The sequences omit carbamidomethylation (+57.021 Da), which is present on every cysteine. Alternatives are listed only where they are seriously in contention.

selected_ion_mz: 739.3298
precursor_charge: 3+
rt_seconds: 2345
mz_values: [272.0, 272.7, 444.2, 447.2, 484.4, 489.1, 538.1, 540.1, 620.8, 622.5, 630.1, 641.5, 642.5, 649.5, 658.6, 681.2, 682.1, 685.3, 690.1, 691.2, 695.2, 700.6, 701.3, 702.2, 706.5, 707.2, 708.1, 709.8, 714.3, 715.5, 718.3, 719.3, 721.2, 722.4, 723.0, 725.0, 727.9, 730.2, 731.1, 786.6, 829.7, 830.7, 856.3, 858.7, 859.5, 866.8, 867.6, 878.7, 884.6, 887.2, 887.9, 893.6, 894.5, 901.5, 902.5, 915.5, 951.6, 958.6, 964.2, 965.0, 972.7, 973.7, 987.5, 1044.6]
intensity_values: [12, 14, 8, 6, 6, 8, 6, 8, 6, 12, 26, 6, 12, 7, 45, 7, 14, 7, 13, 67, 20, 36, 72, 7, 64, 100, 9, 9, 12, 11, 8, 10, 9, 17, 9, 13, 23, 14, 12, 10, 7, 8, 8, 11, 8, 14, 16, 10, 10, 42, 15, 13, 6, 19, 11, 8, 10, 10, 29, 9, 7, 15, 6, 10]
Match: SNLEGGSQQGPST[+79.9663]PPNTPDPR
Conf.: likely
Alternatives: SNLEGGSQQGPS[+79.9663]TPPNTPDPR (long shot)
Too few site-determining ions to place the modification firmly.
Protein: Myozenin-2 (Myoz2, Q9JJW5); Protein positions: 95-115; Precursor neutral mass: 2214.968 Da
What each peak is (top candidate): b(4) = 444.2; y(8)++ = 447.2; y(4) = 484.4; y(9)-H3PO4++ = 489.1; y(9)++ = 538.1; y(11)++ = 630.1; y(12)-H2O++ = 649.5; y(12)++ = 658.6; precursor-H3PO4+++ = 706.5; y(13)++ = 722.4; y(14)++ = 786.6; y(16)++ = 858.7; b(18)-H3PO4++ or b(17)++ = 866.8; y(17)++ = 887.2; y(8) = 893.6; y(8) isotope = 894.5; b(9) = 901.5; b(9) isotope = 902.5; b(18)++ = 915.5; y(18)++ = 951.6; b(10) = 958.6; b(19)-H2O++ = 964.2; b(20)-H3PO4++ = 972.7

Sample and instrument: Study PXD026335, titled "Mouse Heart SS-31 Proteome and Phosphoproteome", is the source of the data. The sample material stems from Mus musculus. Sample conditions: material: heart; extract: phosphopeptide enrichment (Fe-IMAC); method: LTQ Orbitrap Velos, CID ion trap MS/MS. Digestion protease: trypsin. The fragments were produced by CID. Fragment tolerance: 0.5 m/z.